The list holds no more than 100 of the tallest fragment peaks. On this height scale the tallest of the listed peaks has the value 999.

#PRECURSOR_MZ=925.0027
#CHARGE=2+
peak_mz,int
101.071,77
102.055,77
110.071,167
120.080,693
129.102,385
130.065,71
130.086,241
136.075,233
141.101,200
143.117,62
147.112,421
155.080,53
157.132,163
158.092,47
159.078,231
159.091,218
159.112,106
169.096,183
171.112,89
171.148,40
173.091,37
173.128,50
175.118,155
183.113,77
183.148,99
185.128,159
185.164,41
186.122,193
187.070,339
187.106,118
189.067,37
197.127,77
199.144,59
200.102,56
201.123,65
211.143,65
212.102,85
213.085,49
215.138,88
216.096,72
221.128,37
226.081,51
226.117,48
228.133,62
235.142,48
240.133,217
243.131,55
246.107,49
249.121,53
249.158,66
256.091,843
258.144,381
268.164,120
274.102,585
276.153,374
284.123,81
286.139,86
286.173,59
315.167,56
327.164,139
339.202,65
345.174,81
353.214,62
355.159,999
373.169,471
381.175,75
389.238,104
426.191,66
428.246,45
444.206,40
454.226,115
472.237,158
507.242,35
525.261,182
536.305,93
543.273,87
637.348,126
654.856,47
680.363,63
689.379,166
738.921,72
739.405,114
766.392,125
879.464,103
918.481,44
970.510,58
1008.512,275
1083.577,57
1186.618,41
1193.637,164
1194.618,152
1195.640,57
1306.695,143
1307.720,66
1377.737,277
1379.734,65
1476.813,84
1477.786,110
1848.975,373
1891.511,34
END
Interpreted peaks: 102.055: immonium E, 120.080: immonium F, 129.102: y1-H2O+, 130.086: y1-NH3+, 143.117: internal-VA-CO, 147.112: y1+, 157.132: internal-AL-CO, 159.078: a2+, 159.112: internal-SV-CO, 169.096: internal-SV-H2O, 171.112: internal-VA, 171.148: internal-VV-CO, 185.128: internal-AL, 187.070: b2+, 187.106: internal-SV, 199.144: internal-VV, 215.138: internal-EI-CO, 221.128: internal-TF-CO, 243.131: internal-EI, 246.107: a3+, 249.121: internal-TF, 256.091: b3-H2O+, 258.144: y2-H2O+, 268.164: internal-SVV-H2O, 274.102: b3+, 276.153: y2+, 286.173: internal-SVV, 315.167: internal-K(+57.02)E, 345.174: a4+, 355.159: b4-H2O+, 373.169: b4+, 389.238: y3+, 428.246: internal-LK(+57.02)E, 454.226: b5-H2O+, 472.237: b5+, 525.261: b6-H2O+, 536.305: y4+, 543.273: b6+, 637.348: y5+, 680.363: y11-H2O++, 689.379: y11++, 738.921: y12++, 766.392: y6+, 879.464: y7+, 970.510: b9+, 1008.512: y8+, 1193.637: y9+, 1194.618: b11-H2O+, 1306.695: y10+, 1377.737: y11+, 1476.813: y12+, 1848.975: precursor+
First choice: DASVVALK(+57.02)EIETFIEK - good
Precursor mass error: +1.5 ppm | Share of listed intensity explained: 73% | Backbone bonds with an ion: 14 of 15 | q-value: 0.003 | Observed mass: 1847.991 Da | Order not shown by the fragments: D1-A2

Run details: Protease for the digest: trypsin. What were the spectra measured on? Q Exactive. Peaks come from MaxQuant's processed lists, in which most multiply charged fragments are given as 1+.